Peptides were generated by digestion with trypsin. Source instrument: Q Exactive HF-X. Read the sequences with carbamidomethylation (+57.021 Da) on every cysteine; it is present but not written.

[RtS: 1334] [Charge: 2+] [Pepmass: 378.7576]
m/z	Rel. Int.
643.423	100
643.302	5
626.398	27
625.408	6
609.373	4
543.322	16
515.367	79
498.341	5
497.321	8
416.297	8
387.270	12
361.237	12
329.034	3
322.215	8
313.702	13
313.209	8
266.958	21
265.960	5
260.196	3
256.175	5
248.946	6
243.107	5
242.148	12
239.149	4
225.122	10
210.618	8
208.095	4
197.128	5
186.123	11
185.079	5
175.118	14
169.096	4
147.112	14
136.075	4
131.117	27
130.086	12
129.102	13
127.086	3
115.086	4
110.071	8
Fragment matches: {"y1": 175.12, "y3": 387.27, "y4": 515.37, "y6": 643.42, "y6^2": 322.22, "b3": 242.15, "y4-17": 498.34, "y6-17": 626.40, "y6-17^2": 313.70, "internal GK": 186.12}
Putative peptide: LAGKVLR (35%); or IGGIKLR (25%); or LVAGRLK (10%); or another sequence or form (30%)
Another sequence also explains some of the peaks.
Observed mass: 755.501 Da